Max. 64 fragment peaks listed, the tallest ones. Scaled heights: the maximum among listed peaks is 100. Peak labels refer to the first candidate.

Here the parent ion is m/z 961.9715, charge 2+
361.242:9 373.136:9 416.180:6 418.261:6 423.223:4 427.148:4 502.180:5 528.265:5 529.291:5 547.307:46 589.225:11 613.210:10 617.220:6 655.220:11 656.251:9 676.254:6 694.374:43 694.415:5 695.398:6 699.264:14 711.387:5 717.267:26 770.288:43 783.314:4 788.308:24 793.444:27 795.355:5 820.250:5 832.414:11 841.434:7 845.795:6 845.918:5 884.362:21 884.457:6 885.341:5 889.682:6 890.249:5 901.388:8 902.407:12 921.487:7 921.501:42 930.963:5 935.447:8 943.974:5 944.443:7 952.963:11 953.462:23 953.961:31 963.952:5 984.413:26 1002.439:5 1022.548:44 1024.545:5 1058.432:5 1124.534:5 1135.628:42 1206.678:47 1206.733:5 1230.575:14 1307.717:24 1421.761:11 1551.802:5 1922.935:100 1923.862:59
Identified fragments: prec = 1922.935, y11 = 1206.678, y5 = 547.307, y9 = 1022.548, y6 = 694.374, b7-18 = 770.288, y10 = 1135.628, y8 = 921.501, prec-17^2+ M+1 = 953.961, y7 = 793.444, b9-18 = 984.413, b6 = 717.267, y12 = 1307.717, b7 = 788.308, prec-17^2+ = 953.462, b8-17 = 884.362, b6-18 = 699.264, prec-18^2+ = 952.963, y13 = 1421.761, b3 = 373.136, y3 = 361.242, b8 = 901.388, y4 = 418.261, int ENTA = 416.180, b4 = 502.180, y13^2+ = 711.387, b9 = 1002.439, y5-18 = 529.291
Assignment: NEEENTALTQVFEGTLK
Chance of being right: 0.99
Mods: none
Formula: C82H131N21O32
Calculated monoisotopic mass: 1921.9269 Da
Backbone bonds with an ion: 12 of 16
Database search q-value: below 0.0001
Order not fixed by the main ion series: N1-E3, T15-K17

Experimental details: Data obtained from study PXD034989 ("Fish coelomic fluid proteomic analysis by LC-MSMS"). The sample was digested using trypsin. MS instrument: timsTOF Pro.